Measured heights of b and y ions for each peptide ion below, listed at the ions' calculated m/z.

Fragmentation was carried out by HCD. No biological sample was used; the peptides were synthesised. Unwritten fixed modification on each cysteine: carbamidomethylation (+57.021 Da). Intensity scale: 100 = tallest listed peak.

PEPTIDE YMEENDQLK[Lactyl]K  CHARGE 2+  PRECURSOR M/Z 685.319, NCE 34
(147.113 47.3) y(1)+
(295.111 42.9) b(2)+
(347.229 91.2) y(2)+
(424.154 12.9) b(3)+
(460.313 36.8) y(3)+
(553.196 2.4) b(4)+
(588.372 21.7) y(4)+
(667.239 1.9) b(5)+
(703.398 20.5) y(5)+
(817.441 42.5) y(6)+
(946.484 49.2) y(7)+
(1075.527 100.0) y(8)+
(1206.567 26.9) y(9)+

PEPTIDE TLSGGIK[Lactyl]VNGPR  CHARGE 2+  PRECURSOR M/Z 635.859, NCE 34
(175.119 26.6) y(1)+
(215.139 4.7) b(2)+
(272.172 17.2) y(2)+
(329.193 100.0) y(3)+
(428.256 13.3) y(7)++
(542.305 16.0) y(5)+
(912.526 8.2) y(8)+
(969.548 35.3) y(9)+

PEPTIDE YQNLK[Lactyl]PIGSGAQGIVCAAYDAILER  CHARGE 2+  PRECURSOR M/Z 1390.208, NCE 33
(175.119 85.9) y(1)+
(292.129 95.0) b(2)+
(406.172 100.0) b(3)+
(417.246 14.6) y(3)+
(519.256 42.7) b(4)+
(601.367 79.1) y(5)+
(716.394 21.7) y(6)+
(719.372 35.2) b(5)+
(879.457 32.3) y(7)+
(1131.083 26.0) y(21)++

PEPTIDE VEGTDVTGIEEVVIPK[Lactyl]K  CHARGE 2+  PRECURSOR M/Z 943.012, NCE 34
(147.113 4.8) y(1)+
(229.118 19.0) b(2)+
(286.140 4.3) b(3)+
(347.229 10.4) y(2)+
(444.282 100.0) y(3)+
(502.214 10.0) b(5)+
(557.366 13.4) y(4)+
(656.434 3.5) y(5)+
(759.352 2.3) b(8)+
(872.436 2.2) b(9)+
(1013.588 3.4) y(8)+
(1130.521 2.1) b(11)+
(1183.693 3.1) y(10)+
(1284.741 7.8) y(11)+

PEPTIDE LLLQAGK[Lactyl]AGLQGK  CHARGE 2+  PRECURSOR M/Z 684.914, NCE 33
(147.113 7.6) y(1)+
(204.134 19.8) y(2)+
(227.175 87.5) b(2)+
(332.193 20.7) y(3)+
(340.259 12.6) b(3)+
(387.229 1.8) y(7)++
(415.740 1.3) y(8)++
(445.277 5.4) y(4)+
(468.318 3.8) b(4)+
(502.298 34.0) y(5)+
(515.288 4.6) y(10)++
(539.355 3.1) b(5)+
(571.830 3.8) y(11)++
(573.336 42.6) y(6)+
(773.452 11.2) y(7)+
(796.493 1.7) b(7)+
(830.473 68.7) y(8)+
(901.510 100.0) y(9)+
(924.551 1.5) b(9)+
(1029.569 31.8) y(10)+
(1142.653 32.1) y(11)+
(1255.737 3.9) y(12)+

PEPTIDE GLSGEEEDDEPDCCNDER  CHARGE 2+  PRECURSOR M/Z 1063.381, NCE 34
(171.113 31.9) b(2)+
(175.119 100.0) y(1)+
(258.145 17.7) b(3)+
(315.166 40.2) b(4)+

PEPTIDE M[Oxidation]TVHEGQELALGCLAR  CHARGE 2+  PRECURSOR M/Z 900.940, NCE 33
(175.119 100.0) y(1)+
(249.090 16.3) b(2)+
(348.159 20.6) b(3)+
(485.218 13.5) b(4)+
(614.260 12.8) b(5)+
(1187.620 19.5) y(11)+

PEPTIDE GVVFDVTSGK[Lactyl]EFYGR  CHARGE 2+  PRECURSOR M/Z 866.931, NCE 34
(157.097 30.3) b(2)+
(175.119 29.7) y(1)+
(232.140 14.4) y(2)+
(256.166 28.3) b(3)+
(395.204 9.8) y(3)+
(518.261 6.9) b(5)+
(542.272 14.6) y(4)+
(671.315 10.9) y(5)+
(871.431 9.3) y(6)+
(928.452 42.6) y(7)+
(1015.484 53.6) y(8)+
(1116.532 100.0) y(9)+
(1215.600 44.8) y(10)+
(1330.627 41.7) y(11)+
(1477.696 32.2) y(12)+
(1576.764 3.7) y(13)+

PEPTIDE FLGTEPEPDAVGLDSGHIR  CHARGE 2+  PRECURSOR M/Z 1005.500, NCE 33
(175.119 60.2) y(1)+
(261.160 45.3) b(2)+
(288.203 11.4) y(2)+
(318.181 16.5) b(3)+
(569.315 90.8) y(5)+
(618.820 15.7) y(12)++
(684.342 19.9) y(6)+
(797.426 17.3) y(7)+
(854.448 100.0) y(8)+
(953.516 36.8) y(9)+
(1024.553 67.8) y(10)+
(1236.633 79.2) y(12)+
(1462.729 65.4) y(14)+